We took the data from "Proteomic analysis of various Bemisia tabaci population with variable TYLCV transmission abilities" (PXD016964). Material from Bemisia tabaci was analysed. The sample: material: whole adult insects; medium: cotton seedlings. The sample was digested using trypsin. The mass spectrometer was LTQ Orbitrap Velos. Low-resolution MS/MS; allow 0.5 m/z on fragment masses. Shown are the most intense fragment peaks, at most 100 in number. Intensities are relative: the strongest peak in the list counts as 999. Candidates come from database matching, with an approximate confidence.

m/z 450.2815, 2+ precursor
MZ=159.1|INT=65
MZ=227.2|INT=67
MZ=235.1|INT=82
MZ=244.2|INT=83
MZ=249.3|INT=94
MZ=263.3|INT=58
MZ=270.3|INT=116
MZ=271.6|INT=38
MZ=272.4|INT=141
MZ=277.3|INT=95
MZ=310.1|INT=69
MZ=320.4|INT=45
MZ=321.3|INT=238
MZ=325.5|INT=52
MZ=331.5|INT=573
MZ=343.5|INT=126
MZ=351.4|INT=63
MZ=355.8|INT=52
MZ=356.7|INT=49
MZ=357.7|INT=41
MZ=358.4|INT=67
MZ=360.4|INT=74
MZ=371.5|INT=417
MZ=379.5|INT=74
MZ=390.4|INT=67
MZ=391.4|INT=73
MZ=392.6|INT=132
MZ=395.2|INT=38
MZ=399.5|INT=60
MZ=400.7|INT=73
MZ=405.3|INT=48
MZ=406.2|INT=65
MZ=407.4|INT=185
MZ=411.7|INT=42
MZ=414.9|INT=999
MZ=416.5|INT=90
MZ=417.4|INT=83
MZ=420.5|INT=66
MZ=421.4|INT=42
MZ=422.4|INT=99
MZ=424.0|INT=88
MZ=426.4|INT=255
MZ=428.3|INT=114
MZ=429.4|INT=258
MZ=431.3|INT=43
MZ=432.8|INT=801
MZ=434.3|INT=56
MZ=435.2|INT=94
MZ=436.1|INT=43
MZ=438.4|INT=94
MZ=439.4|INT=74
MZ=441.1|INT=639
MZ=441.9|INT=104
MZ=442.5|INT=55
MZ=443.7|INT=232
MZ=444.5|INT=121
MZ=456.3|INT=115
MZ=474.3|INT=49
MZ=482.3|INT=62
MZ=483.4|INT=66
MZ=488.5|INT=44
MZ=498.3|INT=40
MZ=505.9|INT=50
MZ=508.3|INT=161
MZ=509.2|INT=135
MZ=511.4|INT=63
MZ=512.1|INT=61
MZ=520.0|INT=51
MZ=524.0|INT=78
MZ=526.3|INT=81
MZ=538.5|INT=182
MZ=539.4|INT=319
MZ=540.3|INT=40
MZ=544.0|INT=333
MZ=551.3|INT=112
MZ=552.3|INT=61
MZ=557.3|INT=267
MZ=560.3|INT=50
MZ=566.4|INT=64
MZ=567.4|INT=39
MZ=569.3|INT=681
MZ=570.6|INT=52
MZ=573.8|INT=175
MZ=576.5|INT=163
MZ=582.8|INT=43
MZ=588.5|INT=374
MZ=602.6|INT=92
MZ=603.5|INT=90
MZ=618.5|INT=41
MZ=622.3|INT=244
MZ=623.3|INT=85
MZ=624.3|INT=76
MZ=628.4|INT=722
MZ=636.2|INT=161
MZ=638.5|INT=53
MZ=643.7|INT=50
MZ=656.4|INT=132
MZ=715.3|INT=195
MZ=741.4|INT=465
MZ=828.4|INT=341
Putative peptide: SAIALLSPK
ID confidence: 0.99
Calculated mass: 898.5488 Da; Precursor error: -0.4 ppm; Intensity explained: 25%; Backbone bonds with an ion: 6 of 8; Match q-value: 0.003; Order not shown by the fragments: S1-A2, P8-K9
Peak identities:
557.3 y5+
628.4 y6+
741.4 y7+
371.5 y7++
159.1 b2+
456.3 b5+
569.3 b6+
656.4 b7+
551.3 b6-H2O+
244.2 y2+ or a3+
441.1 parent-H2O++